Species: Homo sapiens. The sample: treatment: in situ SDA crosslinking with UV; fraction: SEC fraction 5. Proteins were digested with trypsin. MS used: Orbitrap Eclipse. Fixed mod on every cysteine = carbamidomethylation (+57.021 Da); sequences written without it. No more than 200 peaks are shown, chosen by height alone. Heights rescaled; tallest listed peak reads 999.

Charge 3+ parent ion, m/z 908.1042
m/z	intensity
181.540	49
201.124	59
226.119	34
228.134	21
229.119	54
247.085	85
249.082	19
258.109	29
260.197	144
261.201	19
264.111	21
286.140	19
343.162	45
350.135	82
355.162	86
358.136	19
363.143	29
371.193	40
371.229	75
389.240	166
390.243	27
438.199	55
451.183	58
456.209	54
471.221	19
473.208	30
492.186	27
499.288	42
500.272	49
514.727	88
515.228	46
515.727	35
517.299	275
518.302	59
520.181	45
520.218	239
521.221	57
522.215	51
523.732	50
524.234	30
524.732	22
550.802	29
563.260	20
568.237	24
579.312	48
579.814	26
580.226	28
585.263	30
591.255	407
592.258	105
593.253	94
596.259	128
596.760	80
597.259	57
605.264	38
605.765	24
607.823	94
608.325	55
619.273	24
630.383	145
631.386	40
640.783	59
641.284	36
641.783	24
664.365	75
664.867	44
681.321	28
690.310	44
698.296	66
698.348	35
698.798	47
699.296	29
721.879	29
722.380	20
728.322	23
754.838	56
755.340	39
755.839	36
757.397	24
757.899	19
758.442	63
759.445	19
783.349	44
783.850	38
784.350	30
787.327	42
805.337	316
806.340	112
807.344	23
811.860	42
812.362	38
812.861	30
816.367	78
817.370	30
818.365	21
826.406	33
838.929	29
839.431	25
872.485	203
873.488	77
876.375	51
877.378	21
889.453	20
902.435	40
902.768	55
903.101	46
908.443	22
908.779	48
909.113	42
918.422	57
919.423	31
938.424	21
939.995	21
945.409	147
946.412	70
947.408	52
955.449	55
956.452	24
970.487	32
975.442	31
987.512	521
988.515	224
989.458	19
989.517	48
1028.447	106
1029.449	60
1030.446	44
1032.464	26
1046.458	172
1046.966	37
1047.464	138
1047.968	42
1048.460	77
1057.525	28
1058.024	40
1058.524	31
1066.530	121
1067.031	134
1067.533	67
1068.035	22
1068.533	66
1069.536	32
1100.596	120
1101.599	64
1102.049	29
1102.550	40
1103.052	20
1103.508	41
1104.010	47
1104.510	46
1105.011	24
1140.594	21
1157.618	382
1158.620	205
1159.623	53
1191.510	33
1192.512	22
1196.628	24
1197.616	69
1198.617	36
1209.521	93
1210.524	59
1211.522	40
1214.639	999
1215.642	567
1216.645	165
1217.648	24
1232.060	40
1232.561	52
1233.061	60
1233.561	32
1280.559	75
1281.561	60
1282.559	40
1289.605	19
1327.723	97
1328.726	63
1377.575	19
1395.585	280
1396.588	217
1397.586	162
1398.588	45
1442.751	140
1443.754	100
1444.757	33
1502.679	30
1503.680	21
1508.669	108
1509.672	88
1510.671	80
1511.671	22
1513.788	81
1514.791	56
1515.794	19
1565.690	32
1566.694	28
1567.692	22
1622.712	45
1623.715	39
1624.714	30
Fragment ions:
y10: 1209.521
y10(2+): 605.264
y11 +A: 1280.559
y11(2+): 640.783
y12 +D: 1395.585
y12(2+): 698.296
b12: 1327.723
b13 +D: 1442.751
b14 +A: 1513.788
y10-H2O: 1191.510
y10-H2O(2+): 596.259
y12-H2O: 1377.575
precursor-NH3(3+): 902.435
y10-H2O(2+) 13C: 596.760
y10-H2O(2+) 13C2: 597.259
y10(2+) 13C: 605.765
y11(2+) 13C: 641.284
y11(2+) 13C2: 641.783
y12(2+) 13C: 698.798
y12(2+) 13C2: 699.296
precursor-NH3(3+) 13C: 902.768
precursor-NH3(3+) 13C2: 903.101
y10-H2O 13C: 1192.512
y10 13C: 1210.524
y10 13C2: 1211.522
y11 13C: 1281.561
y11 13C2: 1282.559
b12 13C: 1328.726
y12 13C: 1396.588
y12 13C2: 1397.586
y12 13C3: 1398.588
b13 13C: 1443.754
b13 13C2: 1444.757
b14 13C: 1514.791
b14 13C2: 1515.794
Peptide call: ALTVPELTQQVFDAKNM(ox)MAACDPR [30%] or ALTVPELTQQVFDAKNMM(ox)AACDPR [25%] or something else [45%]
Neutral mass: 2721.291 Da